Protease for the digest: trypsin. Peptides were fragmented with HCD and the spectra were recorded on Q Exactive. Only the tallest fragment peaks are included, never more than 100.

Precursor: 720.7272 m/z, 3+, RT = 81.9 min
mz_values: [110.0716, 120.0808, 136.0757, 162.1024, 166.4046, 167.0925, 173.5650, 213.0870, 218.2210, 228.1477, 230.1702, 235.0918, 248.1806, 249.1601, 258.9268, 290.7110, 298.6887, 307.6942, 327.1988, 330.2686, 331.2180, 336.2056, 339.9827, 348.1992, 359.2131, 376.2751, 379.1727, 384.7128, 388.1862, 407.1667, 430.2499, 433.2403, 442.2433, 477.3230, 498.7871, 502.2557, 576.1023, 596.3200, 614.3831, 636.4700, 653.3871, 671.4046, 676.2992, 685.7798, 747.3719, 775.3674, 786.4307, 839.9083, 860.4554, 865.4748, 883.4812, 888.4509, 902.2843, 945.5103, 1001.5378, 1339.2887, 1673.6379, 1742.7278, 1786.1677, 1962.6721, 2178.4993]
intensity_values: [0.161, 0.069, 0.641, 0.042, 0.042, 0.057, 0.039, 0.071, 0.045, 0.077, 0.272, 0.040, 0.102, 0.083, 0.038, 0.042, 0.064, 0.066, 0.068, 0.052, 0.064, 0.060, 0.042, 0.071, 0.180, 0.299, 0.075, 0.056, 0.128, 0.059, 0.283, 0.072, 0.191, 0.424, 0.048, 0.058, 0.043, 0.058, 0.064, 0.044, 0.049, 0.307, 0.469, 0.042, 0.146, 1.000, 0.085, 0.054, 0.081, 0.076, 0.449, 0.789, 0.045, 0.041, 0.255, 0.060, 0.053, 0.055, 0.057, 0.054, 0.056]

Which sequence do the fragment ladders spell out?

The precursor sits at m/z 720.7272 with charge 3+, so the neutral mass is 2159.160 Da.

y series, read from the C-terminus, beginning at water plus a proton (19.018):
y1 376.2751: +357.2573 = K(+229.16)
y2 477.3230: +101.0479 = T
y3 614.3831: +137.0601 = H
y4 671.4046: +57.0215 = G
y5 786.4307: +115.0261 = D
y6 883.4812: +97.0505 = P
MH+ - last y ion: 1276.69 = an unread stretch

The b-ion series, read from the N-terminus, with a start of 1.007 (one proton):
b1 359.2131: +358.2058 = E with the terminal +229.16
b2 430.2499: +71.0368 = A
b4 676.2992: +246.0493 = possibly C(+45.99) + P, or D + M (order not shown)
b5 775.3674: +99.0682 = V
b6 888.4509: +113.0835 = L/I
b7 1001.5378: +113.0869 = L/I

Across the two ladders, b 1001.5378 to the complement of y 883.4812: 276.16 = possibly L/I + Y (order not shown)

Together the steps give [TMT6plex]-EA[246.0493 Da]VLL[276.16 Da]PDGHTK[TMT6plex], with each open stretch written as its mass. Leu and Ile weigh the same, so both are written L.

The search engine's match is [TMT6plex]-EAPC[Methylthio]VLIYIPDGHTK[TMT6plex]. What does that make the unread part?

The gap of 246.0493 is PC[Methylthio], calculated 246.050.
The gap of 276.16 is YI, calculated 276.147.
Calculated mass 2159.152 Da; observed 2159.160 Da.

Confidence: very strong
Assignments:
775.3674 b5
888.4509 b6
136.0757 imm(Y)
676.2992 b4
883.4812 y6
477.3230 y2
671.4046 y4
376.2751 y1
430.2499 b2
230.1702 intact tag
1001.5378 b7
442.2433 y6^2
359.2131 b1
110.0716 imm(H)
747.3719 a5
786.4307 y5
860.4554 a6
865.4748 y6-H2O
433.2403 y6-H2O^2
213.0870 internal PD
327.1988 y4-H2O^2
307.6942 y3^2
298.6887 y3-H2O^2
614.3831 y3
331.2180 a1
336.2056 y4^2
407.1667 internal PDGH
384.7128 y5-H2O^2
653.3871 y4-H2O
498.7871 y7^2